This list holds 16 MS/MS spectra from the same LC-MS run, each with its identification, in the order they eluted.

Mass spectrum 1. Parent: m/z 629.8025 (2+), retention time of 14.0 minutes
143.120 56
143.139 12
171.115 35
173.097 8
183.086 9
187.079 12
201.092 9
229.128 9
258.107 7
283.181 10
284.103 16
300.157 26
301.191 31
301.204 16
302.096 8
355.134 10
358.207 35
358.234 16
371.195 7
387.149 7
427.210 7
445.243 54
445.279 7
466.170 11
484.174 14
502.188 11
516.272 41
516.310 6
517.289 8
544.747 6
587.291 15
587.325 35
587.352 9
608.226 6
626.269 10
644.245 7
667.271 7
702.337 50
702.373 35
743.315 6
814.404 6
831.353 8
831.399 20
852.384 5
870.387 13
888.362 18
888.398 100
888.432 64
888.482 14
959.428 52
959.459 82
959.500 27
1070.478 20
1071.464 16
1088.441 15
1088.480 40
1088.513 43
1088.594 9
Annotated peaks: 301.191 y3, 358.207 y4, 445.243 y5, 516.272 y6, 587.325 y7, 702.337 y8, 831.399 y9, 888.398 y10, 959.428 y11, 1088.480 y12, 544.747 y12^2+, 171.115 b2, 300.157 b3, 371.195 b4, 743.315 b8, 283.181 y3-18, 870.387 y10-18, 1070.478 y12-18, 1071.464 y12-17, 143.120 a2, 258.107 internal EAG, 302.096 internal GED, 387.149 internal EAGE
Ranked matches: {"AVEAGEDAASGPGK": "99%"}

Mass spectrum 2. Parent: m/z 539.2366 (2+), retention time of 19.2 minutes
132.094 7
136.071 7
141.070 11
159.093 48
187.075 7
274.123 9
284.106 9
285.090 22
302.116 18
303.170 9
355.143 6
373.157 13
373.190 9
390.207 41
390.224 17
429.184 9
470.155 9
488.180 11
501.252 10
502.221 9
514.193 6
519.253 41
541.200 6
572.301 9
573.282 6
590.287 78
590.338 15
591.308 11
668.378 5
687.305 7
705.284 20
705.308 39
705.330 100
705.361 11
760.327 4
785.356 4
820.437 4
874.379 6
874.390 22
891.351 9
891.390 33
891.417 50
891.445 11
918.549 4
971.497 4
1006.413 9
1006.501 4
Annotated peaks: 303.170 y2, 390.207 y3, 519.253 y4, 590.287 y5, 705.308 y6, 891.390 y7, 1006.413 y8, 187.075 b2, 373.157 b3, 488.180 b4, 373.190 y3-17, 501.252 y4-18, 502.221 y4-17, 572.301 y5-18, 573.282 y5-17, 687.305 y6-18, 874.379 y7-17, 355.143 b3-18, 470.155 b4-18, 541.200 b5-18, 302.116 internal DW, 159.093 Imm-W
Ranked matches: {"ADWDAESQR": "99%"}

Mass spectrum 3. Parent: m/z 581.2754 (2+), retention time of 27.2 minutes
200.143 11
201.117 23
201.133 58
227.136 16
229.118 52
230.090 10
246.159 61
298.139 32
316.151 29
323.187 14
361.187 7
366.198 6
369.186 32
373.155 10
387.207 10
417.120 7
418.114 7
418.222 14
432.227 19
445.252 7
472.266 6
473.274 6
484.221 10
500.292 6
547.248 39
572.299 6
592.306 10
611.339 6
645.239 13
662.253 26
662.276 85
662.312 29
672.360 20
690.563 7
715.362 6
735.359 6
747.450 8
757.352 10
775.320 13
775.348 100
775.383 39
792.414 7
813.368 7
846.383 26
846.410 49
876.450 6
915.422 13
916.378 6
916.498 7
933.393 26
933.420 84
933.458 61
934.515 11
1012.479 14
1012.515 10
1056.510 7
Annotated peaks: 246.159 y2, 361.187 y3, 432.227 y4, 547.248 y5, 662.276 y6, 775.348 y7, 846.383 y8, 933.420 y9, 229.118 b2, 316.151 b3, 916.378 b9, 645.239 y6-17, 757.352 y7-18, 915.422 y9-18, 298.139 b3-18, 369.186 b4-18, 201.117 a2, 417.120 internal DDAD
Ranked matches: {"DLSAIDDADAR": "99%"}

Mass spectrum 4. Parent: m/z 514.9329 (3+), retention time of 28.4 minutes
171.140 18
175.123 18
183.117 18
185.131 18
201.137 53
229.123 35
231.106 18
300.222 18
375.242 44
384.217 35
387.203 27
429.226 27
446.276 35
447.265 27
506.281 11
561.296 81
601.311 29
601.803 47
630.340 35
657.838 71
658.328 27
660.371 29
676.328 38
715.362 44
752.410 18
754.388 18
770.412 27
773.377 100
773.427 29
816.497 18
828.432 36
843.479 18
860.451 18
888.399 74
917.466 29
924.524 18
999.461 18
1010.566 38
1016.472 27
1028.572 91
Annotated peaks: 175.123 y1, 375.242 y3, 446.276 y4, 561.296 y5, 676.328 y6, 773.377 y7, 387.203 y7^2+, 888.399 y8, 1016.472 y9, 601.311 y11^2+, 657.838 y12^2+, 715.362 y13^2+, 229.123 b2, 770.412 b7, 658.328 y6-18, 999.461 y9-17, 752.410 b7-18, 185.131 internal AL
Ranked matches: {"LDLGKQDPDDALSR": "99%"}

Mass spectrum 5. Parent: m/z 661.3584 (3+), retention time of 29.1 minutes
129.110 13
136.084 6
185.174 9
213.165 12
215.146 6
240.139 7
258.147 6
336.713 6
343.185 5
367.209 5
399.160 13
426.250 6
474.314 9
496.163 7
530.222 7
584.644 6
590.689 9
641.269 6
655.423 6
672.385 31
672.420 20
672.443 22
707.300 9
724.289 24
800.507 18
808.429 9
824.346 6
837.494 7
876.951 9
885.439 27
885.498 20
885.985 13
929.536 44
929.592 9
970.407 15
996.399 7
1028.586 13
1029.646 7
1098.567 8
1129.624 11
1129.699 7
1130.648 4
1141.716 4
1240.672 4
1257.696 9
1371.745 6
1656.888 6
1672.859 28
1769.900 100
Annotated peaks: 474.314 y4, 672.420 y6, 336.713 y6^2+, 800.507 y7, 929.536 y8, 1028.586 y9, 1129.624 y10, 1257.696 y11, 1371.745 y12, 808.429 y14^2+, 1672.859 y15, 1769.900 y16, 885.439 y16^2+, 213.165 b2, 1240.672 y11-17, 876.951 y16-17^2+, 240.139 internal EK-18, 258.147 internal EK
Ranked matches: {"VLPGEDNQTVEKPTSVIR": "99%"}

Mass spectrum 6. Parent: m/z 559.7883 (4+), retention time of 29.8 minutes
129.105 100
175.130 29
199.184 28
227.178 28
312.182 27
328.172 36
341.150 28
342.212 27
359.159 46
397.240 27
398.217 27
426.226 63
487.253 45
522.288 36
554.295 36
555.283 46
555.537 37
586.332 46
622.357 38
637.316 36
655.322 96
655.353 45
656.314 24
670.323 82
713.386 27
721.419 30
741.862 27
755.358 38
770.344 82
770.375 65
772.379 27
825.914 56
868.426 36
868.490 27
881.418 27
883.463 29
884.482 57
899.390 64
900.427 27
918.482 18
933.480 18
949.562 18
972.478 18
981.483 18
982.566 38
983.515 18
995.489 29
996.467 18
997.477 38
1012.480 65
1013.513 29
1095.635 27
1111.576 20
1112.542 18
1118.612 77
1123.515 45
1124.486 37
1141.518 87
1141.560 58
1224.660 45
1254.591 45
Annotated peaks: 312.182 y2, 426.226 y3, 554.295 y4, 655.322 y5, 328.172 y5^2+, 770.344 y6, 899.390 y7, 1012.480 y8, 1141.518 y9, 1254.591 y10, 741.862 y12^2+, 825.914 y14^2+, 670.323 y17^3+, 586.332 b5, 1095.635 b10, 1224.660 b11, 637.316 y5-18, 881.418 y7-18, 995.489 y8-17, 1123.515 y9-18, 1124.486 y9-17, 996.467 y17-17^2+, 555.283 prec-18^4+, 555.537 prec-17^4+, 199.184 internal LI-28, 227.178 internal LI, 359.159 internal KDD, 487.253 internal KDDK
Ranked matches: {"VKDDKPADLIELEDTQNHR": "99%"}

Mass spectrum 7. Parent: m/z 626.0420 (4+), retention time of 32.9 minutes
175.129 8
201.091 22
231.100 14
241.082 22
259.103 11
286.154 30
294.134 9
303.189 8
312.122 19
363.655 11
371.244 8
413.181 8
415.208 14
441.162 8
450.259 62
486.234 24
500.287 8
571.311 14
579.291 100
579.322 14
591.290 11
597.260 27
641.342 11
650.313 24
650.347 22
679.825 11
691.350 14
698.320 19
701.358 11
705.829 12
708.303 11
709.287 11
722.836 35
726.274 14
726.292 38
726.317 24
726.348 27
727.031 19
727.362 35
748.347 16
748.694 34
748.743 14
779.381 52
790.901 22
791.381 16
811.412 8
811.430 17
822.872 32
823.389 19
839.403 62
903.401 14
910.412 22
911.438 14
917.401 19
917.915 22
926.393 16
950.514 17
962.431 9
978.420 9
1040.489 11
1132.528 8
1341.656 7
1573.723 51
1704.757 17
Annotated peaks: 303.189 y2, 450.259 y3, 579.291 y4, 650.313 y5, 779.381 y6, 926.393 y7, 722.836 y11^2+, 1573.723 y12, 822.872 y13^2+, 748.347 y18^3+, 791.381 y19^3+, 259.103 b2, 286.154 y2-17, 241.082 b2-18, 312.122 b3-18, 441.162 b4-18, 597.260 b5-18, 726.317 b6-18, 363.655 b6-18^2+, 839.403 b7-18, 910.412 b8-18, 911.438 b8-17, 1040.489 b9-17, 679.825 b11-18^2+, 1704.757 b14-18, 917.401 b15-18^2+, 917.915 b15-17^2+, 231.100 a2, 201.091 internal EA, 486.234 internal EAER, 748.694 y18^3+ M+1
Ranked matches: {"EEAEREIAEYRAQM[Oxidation]EAEFQR": "98%"}

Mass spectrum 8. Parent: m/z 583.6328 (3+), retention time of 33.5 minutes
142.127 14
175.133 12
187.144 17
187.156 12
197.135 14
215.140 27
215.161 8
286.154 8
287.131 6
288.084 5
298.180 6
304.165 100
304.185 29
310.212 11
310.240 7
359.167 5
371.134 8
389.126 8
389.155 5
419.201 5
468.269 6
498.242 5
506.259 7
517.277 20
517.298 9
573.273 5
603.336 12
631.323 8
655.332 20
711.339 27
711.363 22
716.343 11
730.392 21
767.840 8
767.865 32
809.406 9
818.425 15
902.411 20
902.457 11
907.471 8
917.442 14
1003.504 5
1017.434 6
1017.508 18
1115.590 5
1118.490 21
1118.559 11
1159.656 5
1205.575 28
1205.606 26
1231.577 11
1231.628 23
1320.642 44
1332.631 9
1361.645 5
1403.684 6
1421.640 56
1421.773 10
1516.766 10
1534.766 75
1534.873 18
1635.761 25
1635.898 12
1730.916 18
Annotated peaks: 304.165 y2, 419.201 y3, 517.277 y8^2+, 1205.606 y10, 1320.642 y11, 1421.640 y12, 711.339 y12^2+, 1534.766 y13, 767.865 y13^2+, 1635.761 y14, 818.425 y14^2+, 215.140 b2, 716.343 b7, 286.154 y2-18, 287.131 y2-17, 655.332 y5-17, 917.442 y7-17, 1403.684 y12-18, 1516.766 y13-18, 809.406 y14-18^2+, 197.135 b2-18, 310.212 b3-18, 187.144 a2, 288.084 internal DGD, 389.126 internal TDGD
Ranked matches: {"LTLTDGDVYVPRDER": "99%"}

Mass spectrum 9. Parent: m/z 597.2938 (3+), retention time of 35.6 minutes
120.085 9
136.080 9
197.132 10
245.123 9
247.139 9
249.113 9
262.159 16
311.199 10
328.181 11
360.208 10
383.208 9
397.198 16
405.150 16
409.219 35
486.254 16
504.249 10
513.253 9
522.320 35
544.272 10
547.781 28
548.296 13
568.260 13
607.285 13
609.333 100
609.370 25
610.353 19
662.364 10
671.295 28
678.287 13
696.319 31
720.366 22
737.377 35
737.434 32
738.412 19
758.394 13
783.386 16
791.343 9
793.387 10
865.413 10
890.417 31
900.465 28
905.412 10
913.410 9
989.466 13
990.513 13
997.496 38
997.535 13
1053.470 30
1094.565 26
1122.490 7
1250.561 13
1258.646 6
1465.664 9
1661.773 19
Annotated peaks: 262.159 y2, 409.219 y3, 522.320 y4, 609.333 y5, 737.377 y6, 900.465 y7, 997.496 y8, 1094.565 y9, 547.781 y9^2+, 1661.773 y13, 405.150 b4, 696.319 b6, 890.417 b8, 1053.470 b9, 245.123 y2-17, 720.366 y6-17, 360.208 y6-18^2+, 678.287 b6-18, 989.466 b9-64, 1250.561 b11-18
Ranked matches: {"GAM[Oxidation]EKYPPYQSIFSR": "99%"}

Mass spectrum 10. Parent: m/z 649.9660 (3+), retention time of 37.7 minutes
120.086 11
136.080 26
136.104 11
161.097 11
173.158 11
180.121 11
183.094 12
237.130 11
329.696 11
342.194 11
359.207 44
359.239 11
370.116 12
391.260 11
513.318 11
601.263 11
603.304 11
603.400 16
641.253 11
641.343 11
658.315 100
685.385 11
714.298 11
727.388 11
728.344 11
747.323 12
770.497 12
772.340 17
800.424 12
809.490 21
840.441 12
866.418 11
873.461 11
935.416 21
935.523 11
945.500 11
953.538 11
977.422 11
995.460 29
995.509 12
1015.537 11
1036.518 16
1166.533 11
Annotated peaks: 359.207 y3, 658.315 y6, 772.340 y7, 935.416 y8, 1166.533 y10-17, 747.323 b7-18, 995.460 b9-18, 136.080 a1
Ranked matches: {"YGLDTSQFTYNPSDPSR": "90%"}

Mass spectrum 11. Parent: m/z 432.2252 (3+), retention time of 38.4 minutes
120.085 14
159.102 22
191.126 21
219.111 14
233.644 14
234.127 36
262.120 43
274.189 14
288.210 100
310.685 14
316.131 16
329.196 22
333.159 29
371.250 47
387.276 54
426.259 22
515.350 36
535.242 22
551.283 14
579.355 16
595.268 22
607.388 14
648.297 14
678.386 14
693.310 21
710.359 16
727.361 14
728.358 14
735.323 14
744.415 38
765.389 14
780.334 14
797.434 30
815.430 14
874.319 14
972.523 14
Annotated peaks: 288.210 y2, 387.276 y3, 515.350 y4, 744.415 y6, 815.430 y7, 219.111 b2, 333.159 b3, 551.283 b5, 780.334 b7, 727.361 y6-17, 797.434 y7-18, 316.131 b3-17, 648.297 b6-18, 191.126 a2, 234.127 internal FN-28, 262.120 internal FN, 120.085 Imm-F
Ranked matches: {"AFNFADNQVLR": "99%"}

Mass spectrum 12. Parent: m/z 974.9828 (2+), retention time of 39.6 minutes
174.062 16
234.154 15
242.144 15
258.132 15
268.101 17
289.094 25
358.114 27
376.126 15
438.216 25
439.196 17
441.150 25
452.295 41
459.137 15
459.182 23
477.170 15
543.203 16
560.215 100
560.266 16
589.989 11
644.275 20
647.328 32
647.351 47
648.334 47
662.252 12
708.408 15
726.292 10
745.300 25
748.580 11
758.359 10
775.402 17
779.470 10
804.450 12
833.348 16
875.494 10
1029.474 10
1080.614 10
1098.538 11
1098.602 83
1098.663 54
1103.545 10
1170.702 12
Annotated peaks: 234.154 y2, 647.328 y7, 775.402 y8, 1098.602 y11, 174.062 b1, 289.094 b2, 376.126 b3, 477.170 b4, 758.359 y8-17, 1080.614 y11-18, 358.114 b3-18, 459.137 b4-18, 560.215 b5-18, 833.348 b8-18, 452.295 internal PLLQ
Ranked matches: {"[Acetyl]-MDSTTTTAPLLQPSAASSK": "90%"}

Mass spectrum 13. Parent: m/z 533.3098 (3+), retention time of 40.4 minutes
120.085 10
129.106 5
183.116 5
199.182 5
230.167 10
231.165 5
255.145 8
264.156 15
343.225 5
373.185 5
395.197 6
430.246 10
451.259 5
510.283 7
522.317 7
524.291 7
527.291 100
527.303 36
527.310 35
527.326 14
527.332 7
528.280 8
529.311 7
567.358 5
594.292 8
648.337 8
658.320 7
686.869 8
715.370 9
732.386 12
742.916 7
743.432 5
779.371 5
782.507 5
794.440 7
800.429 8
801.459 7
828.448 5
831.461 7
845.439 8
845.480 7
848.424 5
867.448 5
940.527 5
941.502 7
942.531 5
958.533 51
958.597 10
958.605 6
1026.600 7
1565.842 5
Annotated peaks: 430.246 y4, 527.291 y5, 264.156 y5^2+, 742.916 y14^2+, 451.259 b8^2+, 958.533 b9, 255.145 y2-17, 510.283 y5-17, 794.440 y8-17, 940.527 b9-18, 941.502 b9-17, 527.310 b10-18^2+, 199.182 a2, 527.303 prec-18^3+
Ranked matches: {"LLGKFDLNGIPSAPR": "90%"}

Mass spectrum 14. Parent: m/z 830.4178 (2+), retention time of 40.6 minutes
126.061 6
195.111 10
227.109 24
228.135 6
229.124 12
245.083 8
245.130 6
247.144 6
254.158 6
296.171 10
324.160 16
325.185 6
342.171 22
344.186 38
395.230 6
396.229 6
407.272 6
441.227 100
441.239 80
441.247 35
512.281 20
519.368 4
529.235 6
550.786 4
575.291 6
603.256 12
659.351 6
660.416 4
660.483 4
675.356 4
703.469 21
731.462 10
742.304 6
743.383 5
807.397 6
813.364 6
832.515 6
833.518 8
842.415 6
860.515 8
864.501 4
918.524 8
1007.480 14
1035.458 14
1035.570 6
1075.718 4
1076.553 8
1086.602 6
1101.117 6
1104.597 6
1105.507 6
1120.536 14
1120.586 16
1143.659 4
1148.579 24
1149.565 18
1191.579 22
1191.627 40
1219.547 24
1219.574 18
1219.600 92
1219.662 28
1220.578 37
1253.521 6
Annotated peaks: 344.186 y3, 441.239 y4, 512.281 y5, 918.524 y9, 245.083 b2, 742.304 b6, 1035.458 b9, 1148.579 b10, 1219.600 b11, 229.124 y2-18, 1007.480 a9, 1120.586 a10, 1191.627 a11, 324.160 internal PPE, 407.272 internal PPVL, 660.416 internal PRPPVL, 1149.565 b10 M+1
Ranked matches: {"DEDEPRPPVLAPPEV": "90%"}

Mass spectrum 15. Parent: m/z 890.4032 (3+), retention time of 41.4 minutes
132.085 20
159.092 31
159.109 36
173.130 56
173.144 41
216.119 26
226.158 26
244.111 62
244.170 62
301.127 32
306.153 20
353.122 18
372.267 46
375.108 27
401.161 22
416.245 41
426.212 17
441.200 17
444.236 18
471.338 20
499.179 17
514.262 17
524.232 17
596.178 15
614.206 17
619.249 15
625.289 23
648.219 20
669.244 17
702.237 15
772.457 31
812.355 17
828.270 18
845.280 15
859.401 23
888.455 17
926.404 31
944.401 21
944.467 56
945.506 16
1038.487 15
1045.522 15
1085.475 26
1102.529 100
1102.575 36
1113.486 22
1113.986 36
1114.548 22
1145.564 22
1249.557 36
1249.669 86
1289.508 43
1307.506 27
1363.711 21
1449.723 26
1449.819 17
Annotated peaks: 244.170 y2, 372.267 y3, 471.338 y4, 944.467 y9, 1045.522 y10, 1102.529 y11, 1249.557 y12, 625.289 y12^2+, 1449.723 y14, 926.404 y18^2+, 1113.486 y22^2+, 444.236 b4, 1307.506 b13, 226.158 y2-18, 514.262 y10-18^2+, 1085.475 y11-17, 426.212 b4-18, 944.401 b10-18, 1289.508 b13-18, 173.130 a2, 244.111 internal GW, 301.127 internal GWG, 375.108 internal GSDD, 401.161 internal ADDV, 159.092 Imm-W, 1113.986 y22^2+ M+1
Ranked matches: {"SLGWGSDDGSEESIFGTGDADDVKPK": "90%"}

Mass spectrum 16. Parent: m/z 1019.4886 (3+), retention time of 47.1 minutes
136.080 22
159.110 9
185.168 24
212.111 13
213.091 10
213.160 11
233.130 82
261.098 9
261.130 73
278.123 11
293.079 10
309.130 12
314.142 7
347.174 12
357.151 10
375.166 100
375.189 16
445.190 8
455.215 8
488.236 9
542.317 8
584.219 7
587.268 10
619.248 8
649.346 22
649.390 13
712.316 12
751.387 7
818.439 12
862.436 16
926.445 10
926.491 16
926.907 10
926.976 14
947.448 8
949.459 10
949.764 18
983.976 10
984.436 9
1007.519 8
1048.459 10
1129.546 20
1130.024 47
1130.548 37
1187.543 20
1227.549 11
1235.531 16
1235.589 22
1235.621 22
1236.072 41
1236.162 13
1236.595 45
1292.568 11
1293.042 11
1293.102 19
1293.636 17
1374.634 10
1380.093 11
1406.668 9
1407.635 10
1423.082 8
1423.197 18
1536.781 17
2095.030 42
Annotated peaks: 649.346 y6, 1007.519 y9, 712.316 y12^2+, 1536.781 y13, 818.439 y14^2+, 926.445 y16^2+, 983.976 y17^2+, 2095.030 y18, 1129.546 y19^2+, 1235.589 y21^2+, 1292.568 y22^2+, 213.160 b2, 1406.668 y12-17, 1187.543 b10-18, 185.168 a2, 375.166 internal PYN, 619.248 internal PDYQD, 136.080 Imm-Y, 1236.072 y21^2+ M+1
Ranked matches: {"LVPYNPDYQDESVLWTESRDVGNGFR": "90%"}

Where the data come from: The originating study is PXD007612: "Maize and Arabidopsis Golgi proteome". Organisms in this study: Arabidopsis thaliana and Zea mays. The study compares the proteomes of ER and Golgi membranes isolated by flotation centrifugation from etiolated maize coleoptiles and young Arabidopsis leaves, focusing on cell wall synthesis enzymes. Maize Golgi membranes were further separated by free-flow electrophoresis into fractions to examine how the proteins are distributed across them. The digest was prepared with trypsin. The peptides were measured on TripleTOF 5600.